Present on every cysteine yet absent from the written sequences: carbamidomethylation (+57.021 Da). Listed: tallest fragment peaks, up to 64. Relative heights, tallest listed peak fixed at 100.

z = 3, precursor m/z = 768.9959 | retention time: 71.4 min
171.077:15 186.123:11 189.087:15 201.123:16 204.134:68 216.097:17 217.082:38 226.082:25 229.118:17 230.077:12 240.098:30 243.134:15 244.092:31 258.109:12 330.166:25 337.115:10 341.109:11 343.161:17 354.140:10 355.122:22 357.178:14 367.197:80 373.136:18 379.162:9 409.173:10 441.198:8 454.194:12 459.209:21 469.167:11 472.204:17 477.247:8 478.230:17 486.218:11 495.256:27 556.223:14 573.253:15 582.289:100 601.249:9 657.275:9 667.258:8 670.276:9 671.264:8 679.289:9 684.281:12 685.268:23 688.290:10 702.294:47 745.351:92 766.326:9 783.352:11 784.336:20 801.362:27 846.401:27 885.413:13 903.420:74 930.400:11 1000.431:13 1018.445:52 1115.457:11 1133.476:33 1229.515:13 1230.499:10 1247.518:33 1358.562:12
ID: TDIENEVEQNDDGTYSQYGK (99%)
Mods: none | Formula: C95H141N25O42 | Matched intensity: 91% | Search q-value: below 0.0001 | Protein: Catecholate siderophore receptor Fiu (fiu, Q8X7W7) | Residues: 591-610 | Order taken from the database: T1-D2, G19-K20
Labelled peaks:
171.077 15 unassigned
186.123 11 y2-H2O
189.087 15 a2
201.123 16 internal DI-CO
204.134 68 y2
216.097 17 internal SQ
217.082 38 b2
226.082 25 internal EN-H2O
229.118 17 internal DI
230.077 12 internal ND
240.098 30 internal EQ-H2O
243.134 15 internal IE
244.092 31 internal EN
258.109 12 internal EQ
330.166 25 b3
337.115 10 unassigned
341.109 11 unassigned
343.161 17 internal NEV
354.140 10 unassigned
355.122 22 internal ENE-H2O
357.178 14 internal IEN
367.197 80 y3
373.136 18 internal ENE
379.162 9 internal YSQ
409.173 10 internal GTYS
441.198 8 b4-H2O
454.194 12 unassigned
459.209 21 b4
469.167 11 unassigned
472.204 17 internal DIEN
477.247 8 y4-H2O
478.230 17 y4-NH3
486.218 11 internal IENE
495.256 27 y4
556.223 14 b5-NH3
573.253 15 b5
582.289 100 y5
601.249 9 unassigned
657.275 9 unassigned
667.258 8 unassigned
670.276 9 unassigned
671.264 8 unassigned
679.289 9 y12-H2O^2
684.281 12 b6-H2O
685.268 23 b6-NH3
688.290 10 y12^2
702.294 47 b6
745.351 92 y6
766.326 9 unassigned
783.352 11 b7-H2O
784.336 20 b7-NH3
801.362 27 b7
846.401 27 y7
885.413 13 y8-H2O
903.420 74 y8
930.400 11 b8
1000.431 13 y9-H2O
1018.445 52 y9
1115.457 11 y10-H2O
1133.476 33 y10
1229.515 13 y11-H2O
1230.499 10 y11-NH3
1247.518 33 y11
1358.562 12 unassigned

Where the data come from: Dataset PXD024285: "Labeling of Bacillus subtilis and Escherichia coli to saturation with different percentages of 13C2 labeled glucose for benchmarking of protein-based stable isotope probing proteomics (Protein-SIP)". Species in the dataset: Escherichia coli and Bacillus subtilis subsp. subtilis 6051-HGW. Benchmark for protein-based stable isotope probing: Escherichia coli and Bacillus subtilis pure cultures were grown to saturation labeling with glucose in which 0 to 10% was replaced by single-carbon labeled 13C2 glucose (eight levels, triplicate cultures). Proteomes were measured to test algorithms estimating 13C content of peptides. Recorded for this sample: strain: K12; material: cells; medium: M9 minimal medium with glucose; treatment: glucose-2-13C labeling; dose: 0% 13C2 glucose (natural abundance). Proteins were proteolysed with trypsin. Which instrument and fragmentation? Q Exactive Plus and HCD.